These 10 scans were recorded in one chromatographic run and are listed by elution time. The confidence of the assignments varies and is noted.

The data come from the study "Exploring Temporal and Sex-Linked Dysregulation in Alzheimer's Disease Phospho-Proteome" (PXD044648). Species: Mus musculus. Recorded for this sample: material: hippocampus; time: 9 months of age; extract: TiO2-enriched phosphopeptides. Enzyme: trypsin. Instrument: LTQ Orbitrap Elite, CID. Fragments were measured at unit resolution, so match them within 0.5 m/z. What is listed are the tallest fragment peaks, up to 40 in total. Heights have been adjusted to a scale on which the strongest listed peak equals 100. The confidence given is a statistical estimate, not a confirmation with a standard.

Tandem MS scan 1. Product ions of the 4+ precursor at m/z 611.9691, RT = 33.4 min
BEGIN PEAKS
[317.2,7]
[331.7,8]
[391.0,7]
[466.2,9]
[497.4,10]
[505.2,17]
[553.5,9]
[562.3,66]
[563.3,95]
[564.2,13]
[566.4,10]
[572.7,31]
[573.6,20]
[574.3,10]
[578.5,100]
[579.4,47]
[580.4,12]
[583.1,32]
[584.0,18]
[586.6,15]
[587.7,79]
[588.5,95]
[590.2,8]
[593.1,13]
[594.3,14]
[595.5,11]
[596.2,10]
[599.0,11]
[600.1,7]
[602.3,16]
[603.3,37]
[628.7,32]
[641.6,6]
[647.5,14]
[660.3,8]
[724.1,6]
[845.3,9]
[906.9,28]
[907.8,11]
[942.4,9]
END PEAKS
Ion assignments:
- 317.2: y6^2
- 331.7: b5^2
- 391.0: y3
- 505.2: y4
- 562.3: y5
- 587.7: precursor-H3PO4^4
- 595.5: b10-H3PO4^2 or y16^3
- 628.7: b16^3
- 845.3: y9-NH3
- 906.9: b15^2
- 942.4: b16^2
Peptide matches:
* DC[Carbamidomethyl]KEEENKS[Phospho]SS[Phospho]EGGDAGNDTR	tentative
* DC[Carbamidomethyl]KEEENKSS[Phospho]S[Phospho]EGGDAGNDTR	speculative
* DC[Carbamidomethyl]KEEENKS[Phospho]S[Phospho]SEGGDAGNDTR	speculative

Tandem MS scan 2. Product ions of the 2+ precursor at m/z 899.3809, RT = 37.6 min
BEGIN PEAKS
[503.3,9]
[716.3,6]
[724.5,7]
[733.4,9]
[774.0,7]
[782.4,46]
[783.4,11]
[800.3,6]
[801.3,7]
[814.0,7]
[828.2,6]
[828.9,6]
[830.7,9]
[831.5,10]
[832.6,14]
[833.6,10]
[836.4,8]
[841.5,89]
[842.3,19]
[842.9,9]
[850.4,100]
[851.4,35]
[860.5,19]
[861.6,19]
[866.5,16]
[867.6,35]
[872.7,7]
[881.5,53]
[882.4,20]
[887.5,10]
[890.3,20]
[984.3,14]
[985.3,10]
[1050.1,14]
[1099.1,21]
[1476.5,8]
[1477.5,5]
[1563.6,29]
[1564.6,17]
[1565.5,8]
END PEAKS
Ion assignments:
- 716.3: b7-H3PO4
- 733.4: y15-H3PO4^2
- 782.4: y15^2
- 800.3: y8
- 830.7: y16^2
- 850.4: precursor-H3PO4^2
- 887.5: y9
- 890.3: precursor-H2O^2
- 984.3: y10
- 985.3: y10 iso1
- 1476.5: y14
- 1477.5: y14 iso1
- 1563.6: y15
- 1564.6: y15 iso1
Peptide matches:
* HPSHSTS[Phospho]PSGPGDEVAR	tentative
* HPSHS[Phospho]TSPSGPGDEVAR	speculative
* HPSHST[Phospho]SPSGPGDEVAR	speculative

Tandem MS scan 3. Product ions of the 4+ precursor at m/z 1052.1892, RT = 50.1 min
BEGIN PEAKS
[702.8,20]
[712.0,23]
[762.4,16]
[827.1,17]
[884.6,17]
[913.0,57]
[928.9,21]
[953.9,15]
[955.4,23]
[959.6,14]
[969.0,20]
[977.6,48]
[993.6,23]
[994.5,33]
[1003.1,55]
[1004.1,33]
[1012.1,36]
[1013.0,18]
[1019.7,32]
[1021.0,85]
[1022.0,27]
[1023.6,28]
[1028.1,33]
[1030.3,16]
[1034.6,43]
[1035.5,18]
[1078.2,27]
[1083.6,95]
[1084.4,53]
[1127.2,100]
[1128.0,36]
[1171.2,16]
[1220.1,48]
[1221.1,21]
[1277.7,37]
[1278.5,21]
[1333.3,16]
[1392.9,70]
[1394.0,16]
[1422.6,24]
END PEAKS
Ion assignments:
- 712.0: b13^2
- 762.4: b14^2
- 827.1: b15^2
- 884.6: b16^2
- 913.0: b17^2 or y16^2
- 928.9: y25^3
- 977.6: b18^2
- 993.6: b9
- 1012.1: b19-H2O^2
- 1021.0: b19^2
- 1028.1: precursor-H3PO4^4
- 1078.2: y20-H3PO4^2
- 1083.6: y19^2
- 1127.2: y20^2
- 1220.1: y22^2
- 1277.7: y23^2
- 1392.9: y25^2
- 1422.6: b13
Peptide matches:
* HQPGQESTQQSDVTEDGESPEDPSGTEGQLS[Phospho]EEEKPEK	tentative
* HQPGQESTQQSDVTEDGESPEDPS[Phospho]GTEGQLSEEEKPEK	speculative
* HQPGQESTQQSDVTEDGESPEDPSGT[Phospho]EGQLSEEEKPEK	speculative

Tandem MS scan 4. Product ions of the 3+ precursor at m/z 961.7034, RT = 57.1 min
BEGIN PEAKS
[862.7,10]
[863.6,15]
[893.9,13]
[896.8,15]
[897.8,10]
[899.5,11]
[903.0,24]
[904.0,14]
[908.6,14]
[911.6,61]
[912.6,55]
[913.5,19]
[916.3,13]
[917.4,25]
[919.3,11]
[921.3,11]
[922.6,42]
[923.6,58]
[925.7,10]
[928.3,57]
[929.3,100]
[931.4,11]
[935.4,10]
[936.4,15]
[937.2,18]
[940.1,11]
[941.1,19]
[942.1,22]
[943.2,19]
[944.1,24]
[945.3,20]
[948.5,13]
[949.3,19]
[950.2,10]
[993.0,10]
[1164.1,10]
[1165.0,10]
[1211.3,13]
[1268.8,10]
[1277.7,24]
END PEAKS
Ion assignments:
- 899.5: b8
- 929.3: precursor-H3PO4^3
- 949.3: y16^2
- 993.0: y17^2
- 1277.7: y22^2
Peptide matches:
* SLEPESQQSSAENS[Phospho]PSDGES[Phospho]SQTWR	speculative
* SLEPESQQSS[Phospho]AENS[Phospho]PSDGESSQTWR	speculative
* SLEPESQQSSAENS[Phospho]PSDGESS[Phospho]QTWR	speculative
* SLEPESQQSSAENS[Phospho]PS[Phospho]DGESSQTWR	speculative

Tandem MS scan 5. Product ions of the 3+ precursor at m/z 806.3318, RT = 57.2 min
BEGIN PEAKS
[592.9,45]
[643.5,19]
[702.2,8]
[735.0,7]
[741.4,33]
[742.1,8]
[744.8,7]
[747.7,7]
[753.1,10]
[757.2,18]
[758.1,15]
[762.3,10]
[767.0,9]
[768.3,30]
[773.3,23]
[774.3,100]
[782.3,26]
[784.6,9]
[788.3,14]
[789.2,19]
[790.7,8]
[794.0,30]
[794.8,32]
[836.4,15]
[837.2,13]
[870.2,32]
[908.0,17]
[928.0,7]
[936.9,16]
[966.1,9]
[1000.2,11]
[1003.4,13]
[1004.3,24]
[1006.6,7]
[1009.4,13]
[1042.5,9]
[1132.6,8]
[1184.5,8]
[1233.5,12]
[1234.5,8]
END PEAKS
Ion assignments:
- 592.9: y11^2
- 643.5: y12^2 or y6-H3PO4
- 741.4: y6
- 1003.4: y20-H3PO4^2
- 1132.6: b11
- 1184.5: y11
- 1233.5: b12
- 1234.5: b12 iso1
Peptide matches:
* EPSSPGTDDVFTPGSSDS[Phospho]PSSQR	tentative
* EPSSPGTDDVFTPGSSDSPSS[Phospho]QR	speculative
* EPSSPGTDDVFTPGSSDSPS[Phospho]SQR	speculative

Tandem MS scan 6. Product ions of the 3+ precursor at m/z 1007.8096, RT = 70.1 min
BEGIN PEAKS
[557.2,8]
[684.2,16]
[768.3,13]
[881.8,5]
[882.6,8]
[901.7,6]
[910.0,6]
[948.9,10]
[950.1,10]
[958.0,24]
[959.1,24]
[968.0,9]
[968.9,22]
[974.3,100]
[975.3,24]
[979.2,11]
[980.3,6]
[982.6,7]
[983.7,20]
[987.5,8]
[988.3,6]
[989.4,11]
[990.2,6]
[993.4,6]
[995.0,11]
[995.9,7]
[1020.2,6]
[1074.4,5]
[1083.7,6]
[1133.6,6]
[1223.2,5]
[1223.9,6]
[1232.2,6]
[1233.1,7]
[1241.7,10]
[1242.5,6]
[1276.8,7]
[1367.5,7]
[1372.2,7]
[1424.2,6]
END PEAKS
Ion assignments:
- 684.2: y11^2
- 768.3: y13^2
- 968.9: b20-H3PO4^2
- 1083.7: y20^2
- 1233.1: y23-H2O^2
- 1241.7: b12
- 1367.5: y11
- 1424.2: b27^2
Peptide matches:
* LLTPNPGYGTQVGTSPAPTT[Phospho]PTEEEDLR	tentative
* LLTPNPGYGTQVGTSPAPT[Phospho]TPTEEEDLR	speculative

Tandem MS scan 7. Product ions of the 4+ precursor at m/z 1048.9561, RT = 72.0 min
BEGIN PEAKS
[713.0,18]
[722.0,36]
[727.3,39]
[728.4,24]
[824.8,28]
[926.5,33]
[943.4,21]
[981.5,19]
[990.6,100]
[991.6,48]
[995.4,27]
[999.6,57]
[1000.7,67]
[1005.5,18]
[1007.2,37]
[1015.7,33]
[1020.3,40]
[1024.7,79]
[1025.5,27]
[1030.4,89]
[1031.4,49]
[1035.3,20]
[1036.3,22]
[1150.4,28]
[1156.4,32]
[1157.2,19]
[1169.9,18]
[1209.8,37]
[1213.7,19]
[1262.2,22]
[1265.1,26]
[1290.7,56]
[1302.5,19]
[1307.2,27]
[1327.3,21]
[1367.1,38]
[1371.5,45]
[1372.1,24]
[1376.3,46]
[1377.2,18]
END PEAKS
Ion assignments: none made
Peptide matches: no peptide assigned

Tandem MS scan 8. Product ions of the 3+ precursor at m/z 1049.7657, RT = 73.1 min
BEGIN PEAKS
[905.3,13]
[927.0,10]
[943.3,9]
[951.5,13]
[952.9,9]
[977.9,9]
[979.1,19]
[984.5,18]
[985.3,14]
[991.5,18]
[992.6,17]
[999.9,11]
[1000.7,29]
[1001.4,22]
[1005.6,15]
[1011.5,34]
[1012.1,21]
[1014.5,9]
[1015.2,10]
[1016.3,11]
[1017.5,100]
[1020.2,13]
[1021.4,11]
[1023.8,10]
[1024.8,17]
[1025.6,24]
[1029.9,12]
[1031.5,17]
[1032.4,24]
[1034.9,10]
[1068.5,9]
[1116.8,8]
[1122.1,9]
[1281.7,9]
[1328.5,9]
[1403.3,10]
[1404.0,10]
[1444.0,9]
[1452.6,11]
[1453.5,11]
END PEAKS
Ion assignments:
- 905.3: y8
- 927.0: b16-H3PO4^2
- 991.5: b17-H3PO4^2
- 1017.5: precursor-H3PO4^3
- 1025.6: b9-H3PO4
- 1068.5: y9
- 1116.8: b19-H3PO4^2
- 1122.1: b18^2
- 1328.5: y11
Peptide matches:
* LEETEVRS[Phospho]VAS[Phospho]NQSEMEYSSLQDMPK	speculative
* LEETEVRS[Phospho]VASNQS[Phospho]EMEYSSLQDMPK	speculative
* LEETEVRSVAS[Phospho]NQS[Phospho]EMEYSSLQDMPK	speculative
* LEET[Phospho]EVRSVASNQS[Phospho]EMEYSSLQDMPK	speculative

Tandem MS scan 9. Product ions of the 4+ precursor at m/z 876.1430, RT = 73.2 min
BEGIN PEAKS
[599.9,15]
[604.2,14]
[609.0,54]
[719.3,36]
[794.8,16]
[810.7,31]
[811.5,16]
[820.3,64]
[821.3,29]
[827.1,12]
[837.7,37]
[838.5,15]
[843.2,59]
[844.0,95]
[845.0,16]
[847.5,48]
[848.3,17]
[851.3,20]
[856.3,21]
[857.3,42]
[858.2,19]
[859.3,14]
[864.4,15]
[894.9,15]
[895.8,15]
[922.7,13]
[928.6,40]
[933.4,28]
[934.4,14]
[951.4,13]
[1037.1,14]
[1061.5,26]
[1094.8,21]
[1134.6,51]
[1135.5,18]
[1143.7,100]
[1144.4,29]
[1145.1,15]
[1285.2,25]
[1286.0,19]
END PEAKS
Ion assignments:
- 604.2: y5
- 609.0: y10^2
- 719.3: y6
- 820.3: y7
- 821.3: y7 iso1
- 922.7: y16^2 or b18-H3PO4^2
- 933.4: y8
- 934.4: y8 iso1
- 951.4: b9
- 1094.8: b21-H3PO4^2
- 1134.6: b21-H2O^2
- 1143.7: b21^2
- 1285.2: b23^2
Peptide matches:
* GKETPEPLVEEGPQS[Phospho]PEGESQPWLTDDADQR	tentative
* GKETPEPLVEEGPQSPEGES[Phospho]QPWLTDDADQR	speculative

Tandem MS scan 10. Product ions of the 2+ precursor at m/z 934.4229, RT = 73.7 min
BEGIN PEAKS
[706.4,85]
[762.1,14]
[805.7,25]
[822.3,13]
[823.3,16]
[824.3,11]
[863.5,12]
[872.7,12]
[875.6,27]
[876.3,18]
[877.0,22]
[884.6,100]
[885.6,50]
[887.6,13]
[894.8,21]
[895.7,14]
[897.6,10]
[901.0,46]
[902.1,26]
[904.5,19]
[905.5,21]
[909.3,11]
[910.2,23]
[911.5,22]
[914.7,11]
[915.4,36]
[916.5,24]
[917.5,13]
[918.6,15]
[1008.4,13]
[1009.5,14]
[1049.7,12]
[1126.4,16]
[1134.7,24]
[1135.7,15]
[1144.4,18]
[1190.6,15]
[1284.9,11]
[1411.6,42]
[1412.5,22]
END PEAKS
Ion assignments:
- 706.4: y13^2 or b7-H2O
- 823.3: y7-H2O
- 824.3: y7-H2O iso1
- 1009.5: b10-H2O
- 1126.4: y10-H2O
- 1144.4: y10
- 1411.6: y13
- 1412.5: y13 iso1
Peptide matches:
* IDDIPGLSDTS[Phospho]PDLSSR	tentative
* IDDIPGLSDTSPDLS[Phospho]SR	speculative
* IDDIPGLSDTSPDLSS[Phospho]R	speculative